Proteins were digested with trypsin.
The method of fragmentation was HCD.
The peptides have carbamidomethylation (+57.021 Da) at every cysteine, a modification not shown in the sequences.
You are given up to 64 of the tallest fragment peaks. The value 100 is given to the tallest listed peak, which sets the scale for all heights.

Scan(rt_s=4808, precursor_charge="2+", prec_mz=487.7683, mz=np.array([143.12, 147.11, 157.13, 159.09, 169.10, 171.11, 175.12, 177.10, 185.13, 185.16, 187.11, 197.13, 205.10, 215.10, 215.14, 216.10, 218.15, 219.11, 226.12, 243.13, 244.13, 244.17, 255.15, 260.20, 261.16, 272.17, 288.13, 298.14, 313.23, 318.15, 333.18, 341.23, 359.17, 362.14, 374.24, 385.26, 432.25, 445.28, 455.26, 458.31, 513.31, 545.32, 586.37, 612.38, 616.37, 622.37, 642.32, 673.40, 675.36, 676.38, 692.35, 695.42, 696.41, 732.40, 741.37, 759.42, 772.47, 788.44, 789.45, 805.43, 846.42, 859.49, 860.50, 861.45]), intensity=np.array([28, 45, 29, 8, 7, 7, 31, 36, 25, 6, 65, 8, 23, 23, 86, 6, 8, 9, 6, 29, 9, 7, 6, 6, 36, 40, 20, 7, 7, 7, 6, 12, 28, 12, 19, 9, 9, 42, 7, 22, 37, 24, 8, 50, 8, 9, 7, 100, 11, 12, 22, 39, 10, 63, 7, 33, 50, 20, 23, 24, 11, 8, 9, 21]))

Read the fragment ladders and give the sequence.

From precursor m/z 487.7683 and charge 2+, the neutral mass comes to 973.522 Da.

y series, C-terminal end first, starting from the mass of water plus a proton (19.018):
y1 147.11: +128.09 = K
y2 261.16: +114.05 = N
y3 374.24: +113.08 = L/I
y4 445.28: +71.04 = A
y6 732.40: +287.12 = a gap (could be T + W, in either order)
y7 861.45: +129.05 = E
MH+ - last y ion: 113.08 = L/I

These steps get as far as LE{287.12}ALNK, leaving the gaps open. L = Leu or Ile.

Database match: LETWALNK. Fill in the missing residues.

TW accounts for the 287.12 gap (calc. 287.127).
Whole peptide: calculated 973.523 Da, measured 973.522.

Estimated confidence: near certain
Assignments:
y1	147.11
y2	261.16
y3	374.24
y4	445.28
y6	732.40
y7	861.45
b2	243.13
y2-NH3	244.13
a2	215.14
internal TWA	359.17
immonium W	159.09